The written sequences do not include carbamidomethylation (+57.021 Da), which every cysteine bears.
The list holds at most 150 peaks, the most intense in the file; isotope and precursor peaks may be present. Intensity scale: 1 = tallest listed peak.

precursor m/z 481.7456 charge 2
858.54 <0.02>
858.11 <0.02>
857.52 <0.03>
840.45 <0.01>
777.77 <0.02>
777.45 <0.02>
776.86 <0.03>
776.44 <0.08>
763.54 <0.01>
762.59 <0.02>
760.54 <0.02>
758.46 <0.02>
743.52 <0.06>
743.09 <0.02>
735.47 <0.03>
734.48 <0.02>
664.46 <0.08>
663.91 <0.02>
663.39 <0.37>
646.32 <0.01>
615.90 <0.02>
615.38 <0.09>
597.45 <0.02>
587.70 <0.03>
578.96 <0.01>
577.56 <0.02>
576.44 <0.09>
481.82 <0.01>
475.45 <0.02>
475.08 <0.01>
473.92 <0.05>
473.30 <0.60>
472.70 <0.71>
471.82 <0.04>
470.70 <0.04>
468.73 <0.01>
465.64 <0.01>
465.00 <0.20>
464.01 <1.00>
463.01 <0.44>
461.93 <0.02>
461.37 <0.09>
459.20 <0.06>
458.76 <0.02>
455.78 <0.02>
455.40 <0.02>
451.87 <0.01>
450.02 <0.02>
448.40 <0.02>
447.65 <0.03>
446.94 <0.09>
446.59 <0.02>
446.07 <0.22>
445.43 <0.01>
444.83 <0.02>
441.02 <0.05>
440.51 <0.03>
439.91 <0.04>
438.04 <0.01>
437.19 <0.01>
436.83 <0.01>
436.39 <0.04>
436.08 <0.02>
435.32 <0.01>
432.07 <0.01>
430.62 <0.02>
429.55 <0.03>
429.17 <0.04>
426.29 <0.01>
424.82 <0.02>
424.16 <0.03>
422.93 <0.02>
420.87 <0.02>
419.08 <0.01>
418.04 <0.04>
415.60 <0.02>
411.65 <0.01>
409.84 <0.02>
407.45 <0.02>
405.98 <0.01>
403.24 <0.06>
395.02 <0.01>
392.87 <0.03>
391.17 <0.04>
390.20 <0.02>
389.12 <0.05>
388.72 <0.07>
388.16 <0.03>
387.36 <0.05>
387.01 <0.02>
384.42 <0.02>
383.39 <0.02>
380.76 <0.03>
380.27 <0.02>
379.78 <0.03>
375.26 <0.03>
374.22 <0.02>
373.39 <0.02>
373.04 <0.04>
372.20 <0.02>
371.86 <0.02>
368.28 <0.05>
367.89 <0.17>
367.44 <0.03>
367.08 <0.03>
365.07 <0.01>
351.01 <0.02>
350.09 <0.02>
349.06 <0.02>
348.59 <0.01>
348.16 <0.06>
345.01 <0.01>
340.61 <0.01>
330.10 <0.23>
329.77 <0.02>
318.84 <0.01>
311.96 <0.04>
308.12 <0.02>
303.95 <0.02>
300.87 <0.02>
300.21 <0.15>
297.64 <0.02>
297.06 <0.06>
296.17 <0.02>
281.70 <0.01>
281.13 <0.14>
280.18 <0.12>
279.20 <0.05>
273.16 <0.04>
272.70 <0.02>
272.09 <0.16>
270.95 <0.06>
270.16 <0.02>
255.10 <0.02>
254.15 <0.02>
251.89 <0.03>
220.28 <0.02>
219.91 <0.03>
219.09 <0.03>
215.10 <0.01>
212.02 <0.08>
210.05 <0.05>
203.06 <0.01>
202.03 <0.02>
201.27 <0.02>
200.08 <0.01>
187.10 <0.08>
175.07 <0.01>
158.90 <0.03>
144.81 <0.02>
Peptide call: DALSDLKNS
Match confidence: 99%
Modified residues: none; Mass error: +5.2 ppm; Share of listed intensity explained: 24%; Bonds covered: 7 of 8; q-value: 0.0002; Observed mass: 961.477 Da
Matched peaks: 187.10 (b2); 272.09 (a3); 300.21 (b3); 348.16 (y3); 461.37 (y4); 472.70 (prec-H2O^2); 576.44 (y5); 577.56 (y5+i); 615.38 (b6); 663.39 (y6); 743.52 (b7); 776.44 (y7); 857.52 (b8)

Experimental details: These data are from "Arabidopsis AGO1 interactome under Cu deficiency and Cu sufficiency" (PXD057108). The sample analysed here came from Arabidopsis thaliana. Seedlings grown 12 days on Cu-sufficient or Cu-deficient plates; TST-AGO1 complexes purified on Strep-Tactin XT; short SDS-PAGE, in-gel trypsin digestion, C18 desalting; nanoLC C18 60 min gradient, Orbitrap Fusion positive DDA Top50 with CID ion-trap MS/MS. Sample details: strain: Col-0; material: seedlings; time: 12 days growth; extract: Strep-Tactin affinity purification of TST-AGO1 complexes. Proteins were subjected to digestion with trypsin. These are CID spectra acquired on Orbitrap Fusion. Fragment m/z values are accurate only to about 0.5.